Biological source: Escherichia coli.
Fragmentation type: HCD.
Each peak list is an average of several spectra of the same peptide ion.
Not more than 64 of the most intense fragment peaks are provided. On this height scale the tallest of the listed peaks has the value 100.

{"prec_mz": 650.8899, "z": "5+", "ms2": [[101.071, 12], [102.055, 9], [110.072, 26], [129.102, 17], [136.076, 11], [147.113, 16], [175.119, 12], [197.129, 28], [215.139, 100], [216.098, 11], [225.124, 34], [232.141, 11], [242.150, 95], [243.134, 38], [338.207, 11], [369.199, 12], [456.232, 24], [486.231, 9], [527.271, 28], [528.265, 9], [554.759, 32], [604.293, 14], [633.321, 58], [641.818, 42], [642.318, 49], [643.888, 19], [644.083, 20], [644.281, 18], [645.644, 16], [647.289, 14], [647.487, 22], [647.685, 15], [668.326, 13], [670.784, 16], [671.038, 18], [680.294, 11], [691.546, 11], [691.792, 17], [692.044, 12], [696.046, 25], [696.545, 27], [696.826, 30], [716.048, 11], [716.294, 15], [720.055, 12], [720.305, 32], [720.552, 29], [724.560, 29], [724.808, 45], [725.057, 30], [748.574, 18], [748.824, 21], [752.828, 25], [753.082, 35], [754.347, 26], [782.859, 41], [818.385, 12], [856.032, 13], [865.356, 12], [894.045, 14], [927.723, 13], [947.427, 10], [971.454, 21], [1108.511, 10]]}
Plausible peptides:
1. EILNTDSM[+15.9949]HYHGSNAGN[+0.9840]GGAVHSDEIASHGR [99%]
Bonds covered: 16 of 30; Residues the ladder does not order: E1-I2, L3-N4, D6-H11, G12-N14, N17-G18, G19-A20, S23-I26
Annotation: 175.119 y1, 232.141 y2, 369.199 y3, 456.232 y4, 527.271 y5, 971.454 y9, 486.231 y9++, 1108.511 y10, 554.759 y10++, 604.293 y11++, 668.326 y13++, 754.347 y15++, 782.859 y16++, 818.385 y17++, 947.427 y20++, 894.045 y26+++, 927.723 y27+++, 243.134 b2, 225.124 b2-H2O, 338.207 b3-H2O, 670.784 b11-NH3++, 102.055 a1, 215.139 a2, 647.289 precursor-H2O^5, 647.487 precursor-NH3^5, 216.098 int NT, 110.072 imm(H), 136.076 imm(Y), 528.265 y5 isotope, 647.685 precursor-NH3^5 isotope